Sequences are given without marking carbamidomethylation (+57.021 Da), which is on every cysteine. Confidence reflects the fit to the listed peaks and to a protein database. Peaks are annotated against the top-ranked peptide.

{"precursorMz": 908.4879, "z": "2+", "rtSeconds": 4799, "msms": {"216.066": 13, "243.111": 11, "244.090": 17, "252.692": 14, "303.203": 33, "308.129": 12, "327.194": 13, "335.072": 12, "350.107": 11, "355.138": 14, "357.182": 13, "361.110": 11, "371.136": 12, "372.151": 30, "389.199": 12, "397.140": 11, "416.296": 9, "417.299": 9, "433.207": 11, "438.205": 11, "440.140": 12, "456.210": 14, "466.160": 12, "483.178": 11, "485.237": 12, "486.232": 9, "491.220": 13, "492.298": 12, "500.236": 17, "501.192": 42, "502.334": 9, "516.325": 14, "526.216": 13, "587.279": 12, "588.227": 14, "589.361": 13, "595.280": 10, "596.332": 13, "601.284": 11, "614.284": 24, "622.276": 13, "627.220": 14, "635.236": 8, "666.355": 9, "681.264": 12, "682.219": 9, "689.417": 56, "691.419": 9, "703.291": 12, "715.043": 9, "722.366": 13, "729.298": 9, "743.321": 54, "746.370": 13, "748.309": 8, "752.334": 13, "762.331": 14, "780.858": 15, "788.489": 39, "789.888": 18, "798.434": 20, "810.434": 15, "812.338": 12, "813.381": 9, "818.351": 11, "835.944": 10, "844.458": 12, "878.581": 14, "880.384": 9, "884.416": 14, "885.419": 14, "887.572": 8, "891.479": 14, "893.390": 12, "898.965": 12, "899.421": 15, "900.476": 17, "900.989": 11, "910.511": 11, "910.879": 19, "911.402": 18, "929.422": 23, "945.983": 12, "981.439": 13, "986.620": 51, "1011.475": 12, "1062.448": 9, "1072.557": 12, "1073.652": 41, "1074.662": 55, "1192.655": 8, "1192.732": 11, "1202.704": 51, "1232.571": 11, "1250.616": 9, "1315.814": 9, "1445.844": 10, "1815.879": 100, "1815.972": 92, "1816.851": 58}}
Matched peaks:
- 303.203: y3 +GVK
- 689.417: y7
- 788.489: y8 +V
- 887.572: y9 +V
- 986.620: y10 +V
- 1073.652: y11 +S
- 1202.704: y12 +E
- 244.090: b3 +GDA
- 372.151: b4 +Q
- 501.192: b5 +E
- 614.284: b6 +L
- 743.321: b7 +E
- 929.422: b9 +SV
- 483.178: b5-H2O
- 812.338: b8-H2O
- 911.402: b9-H2O
- 1011.475: b10-NH3
- 1815.972: prec
- 500.236: internal QELE
Matches:
- GDAQELESVVVTTALGVK (prob. 0.99)
PTMs: none | Calculated mass: 1814.9626 Da | Intensity explained: 36% | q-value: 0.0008 | Protein: SusC-like TonB-dependent receptor (Fjoh_0403, A5FMY7) | Position in protein: 96-113 | Peptide ends: one end was not made by the enzyme | Residues the ladder does not order: G1-A3, T12-L15, G16-K18

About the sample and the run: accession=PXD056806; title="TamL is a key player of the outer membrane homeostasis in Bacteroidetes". Organism: Flavobacterium johnsoniae. Sample details: medium: CYE medium. For digestion, trypsin was used. The instrument used was timsTOF Pro.